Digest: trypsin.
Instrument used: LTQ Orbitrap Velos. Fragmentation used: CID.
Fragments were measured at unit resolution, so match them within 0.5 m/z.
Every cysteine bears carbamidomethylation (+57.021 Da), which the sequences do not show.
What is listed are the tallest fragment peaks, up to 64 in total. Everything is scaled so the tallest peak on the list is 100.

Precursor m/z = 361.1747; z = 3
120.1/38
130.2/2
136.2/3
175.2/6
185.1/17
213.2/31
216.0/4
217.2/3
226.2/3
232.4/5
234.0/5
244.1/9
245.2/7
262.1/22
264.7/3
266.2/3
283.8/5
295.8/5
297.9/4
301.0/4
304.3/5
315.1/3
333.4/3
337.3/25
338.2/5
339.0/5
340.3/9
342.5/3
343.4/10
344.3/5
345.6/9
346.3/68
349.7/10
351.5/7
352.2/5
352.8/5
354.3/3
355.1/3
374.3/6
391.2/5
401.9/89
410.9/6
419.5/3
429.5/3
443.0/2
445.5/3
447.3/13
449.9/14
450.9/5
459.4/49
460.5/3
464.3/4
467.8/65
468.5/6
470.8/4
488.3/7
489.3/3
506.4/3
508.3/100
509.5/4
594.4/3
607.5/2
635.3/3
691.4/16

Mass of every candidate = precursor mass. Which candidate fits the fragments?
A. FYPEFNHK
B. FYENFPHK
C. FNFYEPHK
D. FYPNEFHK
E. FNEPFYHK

Choice E, FNEPFYHK.

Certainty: 0.99
Matched peaks: y3 = 447.3, y4 = 594.4, y5 = 691.4, y5^2 = 346.3, y7^2 = 467.8, b2 = 262.1, b3 = 391.2, b4 = 488.3, b5 = 635.3, y6-H2O^2 = 401.9, b2-H2O = 244.1, imm(F) = 120.1, imm(Y) = 136.2, b4 M+1 = 489.3